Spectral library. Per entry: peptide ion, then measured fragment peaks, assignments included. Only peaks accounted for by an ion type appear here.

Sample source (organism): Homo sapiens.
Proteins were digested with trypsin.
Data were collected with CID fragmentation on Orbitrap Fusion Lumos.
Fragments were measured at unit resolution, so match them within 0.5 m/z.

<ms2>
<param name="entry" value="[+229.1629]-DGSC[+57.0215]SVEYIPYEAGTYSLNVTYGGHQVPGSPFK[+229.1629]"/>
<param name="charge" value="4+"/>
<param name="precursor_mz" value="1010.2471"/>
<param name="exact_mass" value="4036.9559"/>
<m_z>345.12 376.23 431.36 461.22 564.45 620.48 621.35 670.50 707.39 736.30 764.36 765.39 802.92 835.49 836.35 861.51 862.52 909.17 933.83 964.36 1090.86 1127.48 1128.47 1169.87 1205.37 1218.36 1240.54 1241.52 1268.69 1269.67 1400.00 1589.48</m_z>
<y>4 4 34 8 26 39 19 14 3 4 9 3 14 7 3 81 48 21 81 33 28 26 16 33 20 32 100 74 4 7 93 59</y>
<ann>"b(1)" "y(1)" "y(6)^2" "a(3)" "b(8)^2" "y(3)" "y(3) M+1" "y(11)^2" "y(4)" "b(5)" "y(5)" "y(5) M+1" "y(13)^2" "b(6)" "b(6) M+1" "y(6)" "y(6) M+1" "y(15)^2" "y(24)^3" "b(7)" "y(18)^2" "b(8)" "b(8) M+1" "y(20)^2" "y(21)^2" "b(20)^2" "b(9)" "b(9) M+1" "b(21)^2" "y(22)^2" "y(24)^2" "b(27)^2"</ann>
</ms2>
Probability correct: 0.99

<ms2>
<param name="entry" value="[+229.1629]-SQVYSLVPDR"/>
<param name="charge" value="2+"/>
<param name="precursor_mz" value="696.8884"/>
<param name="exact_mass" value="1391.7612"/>
<m_z>289.23 317.16 369.13 370.16 387.20 417.22 427.20 445.24 486.23 516.32 544.36 599.34 686.42 687.97 707.34 776.43 794.41 849.44 889.58 907.53 908.61 930.43 948.51 978.56 1006.56 1059.58 1076.47 1077.37 1200.56 1218.64 1219.76</m_z>
<y>2 10 2 20 23 3 2 18 10 10 25 8 11 48 11 7 20 35 15 42 3 21 17 5 100 4 15 2 3 66 3</y>
<ann>"a(1)" "b(1)" "y(3)-H2O" "y(3)-NH3" "y(3)" "a(2)" "b(2)-H2O" "b(2)" "y(4)" "a(3)" "b(3)" "y(5)" "y(6)" "precursor-H2O^2" "b(4)" "b(5)-H2O" "b(5)" "y(7)" "b(6)-H2O" "b(6)" "b(6) M+1" "y(8)-H2O" "y(8)" "a(7)" "b(7)" "y(9)-NH3" "y(9)" "y(9) M+1" "b(9)-H2O" "b(9)" "b(9) M+1"</ann>
</ms2>
Probability correct: 0.99

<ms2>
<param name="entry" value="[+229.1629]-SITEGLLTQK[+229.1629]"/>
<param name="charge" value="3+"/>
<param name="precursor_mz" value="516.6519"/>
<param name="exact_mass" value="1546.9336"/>
<m_z>252.64 303.27 376.28 377.30 415.77 472.27 504.53 505.43 510.71 522.87 577.98 586.91 605.39 606.35 717.35 830.46 943.53 944.64</m_z>
<y>2 12 29 3 16 36 38 7 100 10 7 10 22 2 6 22 9 2</y>
<ann>"y(2)^2" "y(3)^2" "y(1)" "y(1) M+1" "b(6)^2" "b(7)^2" "y(2)" "y(2) M+1" "precursor-H2O^3" "b(8)^2" "b(9)-H2O^2" "b(9)^2" "y(3)" "y(3) M+1" "b(5)" "b(6)" "b(7)" "b(7) M+1"</ann>
</ms2>
Probability correct: 0.99